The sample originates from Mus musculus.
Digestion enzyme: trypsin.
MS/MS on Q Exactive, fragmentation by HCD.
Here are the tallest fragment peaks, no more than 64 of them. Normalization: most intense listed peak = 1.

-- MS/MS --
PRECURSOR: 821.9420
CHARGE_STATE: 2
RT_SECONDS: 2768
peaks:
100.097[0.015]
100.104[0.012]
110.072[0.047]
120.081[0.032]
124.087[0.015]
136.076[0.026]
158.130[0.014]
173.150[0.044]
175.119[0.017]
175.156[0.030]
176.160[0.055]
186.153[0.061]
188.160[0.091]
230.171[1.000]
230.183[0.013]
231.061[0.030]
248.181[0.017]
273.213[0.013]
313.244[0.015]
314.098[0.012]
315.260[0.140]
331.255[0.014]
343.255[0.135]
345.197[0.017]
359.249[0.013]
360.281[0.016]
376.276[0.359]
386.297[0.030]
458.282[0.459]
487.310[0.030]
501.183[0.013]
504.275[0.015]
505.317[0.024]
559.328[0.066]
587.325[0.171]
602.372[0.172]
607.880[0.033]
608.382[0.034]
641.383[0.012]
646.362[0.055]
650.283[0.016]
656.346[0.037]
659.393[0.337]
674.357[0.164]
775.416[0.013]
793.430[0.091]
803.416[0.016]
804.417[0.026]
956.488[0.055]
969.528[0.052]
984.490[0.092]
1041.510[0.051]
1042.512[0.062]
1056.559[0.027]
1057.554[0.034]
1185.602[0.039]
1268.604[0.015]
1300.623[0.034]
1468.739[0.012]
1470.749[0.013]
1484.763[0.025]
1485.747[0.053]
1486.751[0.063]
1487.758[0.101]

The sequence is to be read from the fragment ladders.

For precursor m/z 821.9420 and charge 2+: neutral mass 1641.869 Da.

y ions in order from the C-terminus, measured from water plus a proton (19.018):
y1 376.276: +357.258 = K(+229.16)
y2 505.317: +129.041 = E
y3 602.372: +97.055 = P
y4 659.393: +57.021 = G
y6 969.528: +310.135 = perhaps F + Y (order unknown)
y7 1056.559: +87.031 = S
y8 1185.602: +129.043 = E
y9 1300.623: +115.021 = D
Delta (MH+ - last y): 342.25 = L/I with the terminal +229.16

Stepping through the b ions from the N-terminus, beginning from a proton (1.007):
b1 343.255: +342.248 = L/I with the terminal +229.16
b2 458.282: +115.027 = D
b3 587.325: +129.043 = E
b4 674.357: +87.032 = S
b6 984.490: +310.133 = perhaps F + Y (order unknown)
b7 1041.510: +57.020 = G
Remainder from the last b ion to MH+ minus water: 583.36 = a gap (residues unknown)

These singly charged ions give only part of the sequence: (tmt)-LDES[310.133 Da]GPEK(tmt). Each L may be isoleucine.

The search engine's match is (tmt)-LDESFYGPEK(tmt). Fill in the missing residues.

FY accounts for the 310.133 gap (calc. 310.132).
Its calculated mass is 1641.866 Da, and the precursor gives 1641.869.

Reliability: 0.99
Assigned peaks: {"230.171": "whole tag", "458.282": "b2", "376.276": "y1", "659.393": "y4", "602.372": "y3", "587.325": "b3", "674.357": "b4", "315.260": "a1", "343.255": "b1", "984.490": "b6", "559.328": "a3", "1042.512": "b7 iso1", "646.362": "a4", "956.488": "a6", "969.528": "y6", "1041.510": "b7", "1185.602": "y8", "656.346": "b4-H2O", "1057.554": "y7 iso1", "1300.623": "y9", "120.081": "imm. F", "487.310": "y2-H2O", "1056.559": "y7", "136.076": "imm. Y", "505.317": "y2", "803.416": "b5-H2O", "359.249": "y1-NH3", "641.383": "y4-H2O"}